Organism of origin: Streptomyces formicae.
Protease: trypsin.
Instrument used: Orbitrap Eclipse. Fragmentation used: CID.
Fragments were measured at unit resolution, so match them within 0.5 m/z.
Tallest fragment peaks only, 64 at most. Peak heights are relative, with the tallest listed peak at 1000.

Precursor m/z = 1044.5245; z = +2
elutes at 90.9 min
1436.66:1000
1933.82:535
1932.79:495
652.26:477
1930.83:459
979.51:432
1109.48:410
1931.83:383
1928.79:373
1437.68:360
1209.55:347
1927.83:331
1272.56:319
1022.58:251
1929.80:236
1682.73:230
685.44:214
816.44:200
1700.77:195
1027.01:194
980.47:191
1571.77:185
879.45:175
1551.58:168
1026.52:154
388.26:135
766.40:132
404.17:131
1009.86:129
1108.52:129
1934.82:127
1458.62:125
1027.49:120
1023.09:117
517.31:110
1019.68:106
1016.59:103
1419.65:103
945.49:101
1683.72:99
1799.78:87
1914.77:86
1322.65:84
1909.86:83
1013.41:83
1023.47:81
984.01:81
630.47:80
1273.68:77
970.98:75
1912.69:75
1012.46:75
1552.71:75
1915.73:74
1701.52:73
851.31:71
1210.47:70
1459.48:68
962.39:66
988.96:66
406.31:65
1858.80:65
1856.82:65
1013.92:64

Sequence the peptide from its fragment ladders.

A precursor at m/z 1044.5245 with charge 2+ means a neutral mass of 2087.034 Da.

y series from the C-terminal end, starting value H2O + H+ (19.018):
y ion 388.26: +369.24 = a gap, left open
y ion 517.31: +129.05 = E
y ion 630.47: +113.16 = L/I
y ion 816.44: +185.97 = W
y ion 979.51: +163.07 = Y
y ion 1108.52: +129.01 = E
y ion 1209.55: +101.03 = T
y ion 1322.65: +113.10 = L/I
y ion 1436.66: +114.01 = N
y ion 1551.58: +114.92 = D
y ion 1682.73: +131.15 = M
Delta (MH+ - last y): 405.31 = T with the terminal +304.21

b series, read from the N-terminus, starting from a proton (1.007):
b1 406.31: +405.30 = T with the terminal +304.21
b3 652.26: +245.95 = tentatively D + M, or F + V, or M(+15.99) + V, order unknown
b4 766.40: +114.14 = N
b5 879.45: +113.05 = L/I
b6 980.47: +101.02 = T
b7 1109.48: +129.01 = E
b8 1272.56: +163.08 = Y
b9 1458.62: +186.06 = W
b10 1571.77: +113.15 = L/I
b11 1700.77: +129.00 = E
b12 1799.78: +99.01 = V
Interval from the last b ion to the full peptide (MH+ less H2O): 270.25 = tentatively N + R, order unknown

So far the sequence reads [TMTpro]-TMDNLTEYWLEV(270.25 Da), with masses in place of the unread parts. Any L could be I.

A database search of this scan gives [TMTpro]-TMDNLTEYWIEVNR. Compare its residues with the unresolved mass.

270.25: NR, 270.144 by calculation
Total: 2087.032 Da calculated, 2087.034 Da from the precursor.

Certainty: 99%
Peak assignments: 388.26: y3; 406.31: b1; 517.31: y4; 630.47: y5; 652.26: b3; 766.40: b4; 816.44: y6; 851.31: a5; 879.45: b5; 979.51: y7; 980.47: b6; 1108.52: y8; 1109.48: b7; 1209.55: y9; 1210.47: y9 iso1; 1272.56: b8; 1273.68: b8 iso1; 1322.65: y10; 1419.65: y11-NH3; 1436.66: y11; 1437.68: y11 iso1; 1458.62: b9; 1459.48: b9 iso1; 1551.58: y12; 1552.71: y12 iso1; 1571.77: b10; 1682.73: y13; 1700.77: b11; 1799.78: b12